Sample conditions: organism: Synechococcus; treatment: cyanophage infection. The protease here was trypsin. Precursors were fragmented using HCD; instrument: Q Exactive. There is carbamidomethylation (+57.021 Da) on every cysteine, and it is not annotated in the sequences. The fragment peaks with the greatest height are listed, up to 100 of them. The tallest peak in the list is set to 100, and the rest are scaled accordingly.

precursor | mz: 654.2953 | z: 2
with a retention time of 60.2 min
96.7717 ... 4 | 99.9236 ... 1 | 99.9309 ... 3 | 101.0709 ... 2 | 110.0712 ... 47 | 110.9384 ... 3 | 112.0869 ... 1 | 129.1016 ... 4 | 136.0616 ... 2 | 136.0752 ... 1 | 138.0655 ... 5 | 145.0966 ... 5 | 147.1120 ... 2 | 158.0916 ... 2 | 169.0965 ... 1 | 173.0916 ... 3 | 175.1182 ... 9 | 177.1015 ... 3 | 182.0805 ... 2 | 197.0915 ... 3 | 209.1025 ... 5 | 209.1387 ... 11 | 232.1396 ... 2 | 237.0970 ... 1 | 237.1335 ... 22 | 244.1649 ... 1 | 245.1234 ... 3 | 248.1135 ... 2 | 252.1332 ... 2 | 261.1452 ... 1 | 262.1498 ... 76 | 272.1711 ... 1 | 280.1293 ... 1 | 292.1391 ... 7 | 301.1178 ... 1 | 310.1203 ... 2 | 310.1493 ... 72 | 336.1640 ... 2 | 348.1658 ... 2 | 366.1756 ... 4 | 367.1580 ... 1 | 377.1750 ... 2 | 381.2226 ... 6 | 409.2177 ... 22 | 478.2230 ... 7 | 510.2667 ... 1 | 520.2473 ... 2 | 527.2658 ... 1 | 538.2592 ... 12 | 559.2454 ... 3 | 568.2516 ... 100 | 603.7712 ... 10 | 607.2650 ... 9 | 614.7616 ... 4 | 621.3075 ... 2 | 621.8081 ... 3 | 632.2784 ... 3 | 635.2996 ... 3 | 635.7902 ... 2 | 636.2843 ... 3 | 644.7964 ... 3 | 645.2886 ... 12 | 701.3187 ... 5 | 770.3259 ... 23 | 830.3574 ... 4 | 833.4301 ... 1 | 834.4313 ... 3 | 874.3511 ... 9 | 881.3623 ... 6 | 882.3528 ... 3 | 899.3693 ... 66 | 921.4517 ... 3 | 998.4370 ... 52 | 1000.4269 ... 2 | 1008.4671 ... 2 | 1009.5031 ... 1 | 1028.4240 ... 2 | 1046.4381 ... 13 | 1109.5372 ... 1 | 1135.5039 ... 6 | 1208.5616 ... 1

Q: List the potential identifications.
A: TAHVEYETDSR - 99%

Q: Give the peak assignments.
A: imm. H at 110.0712; imm. R-NH3 at 112.0869; imm. Y at 136.0752; a2 at 145.0966; y1-NH3 at 158.0916; b2 at 173.0916; y1 at 175.1182; int(AH) at 209.1025; int(HV-CO) at 209.1387; int(HV) at 237.1335; y2-NH3 at 245.1234; y2 at 262.1498; b3-H2O at 292.1391; b3 at 310.1493; int(HVE-H2O) at 348.1658; int(HVE) at 366.1756; y3 at 377.1750; a4 at 381.2226; b4 at 409.2177; y4 at 478.2230; a5 at 510.2667; b5-H2O at 520.2473; b5 at 538.2592; y9-H2O^2+ at 559.2454; y9^2+ at 568.2516; y10^2+ at 603.7712; y5 at 607.2650; precursor-H2O^2+ at 645.2886; b6 at 701.3187; y6 at 770.3259; b7 at 830.3574; y7-H2O at 881.3623; y7 at 899.3693; y8 at 998.4370; b9-H2O at 1028.4240; b9 at 1046.4381; y9 at 1135.5039

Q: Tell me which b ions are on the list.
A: b2, b3, b4, b5, b6, b7 and b9.

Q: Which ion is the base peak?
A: m/z 568.2516 = y9^2+; the last 9 residues (HVEYETDSR), charge 2+.

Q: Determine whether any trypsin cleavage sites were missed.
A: Zero missed sites.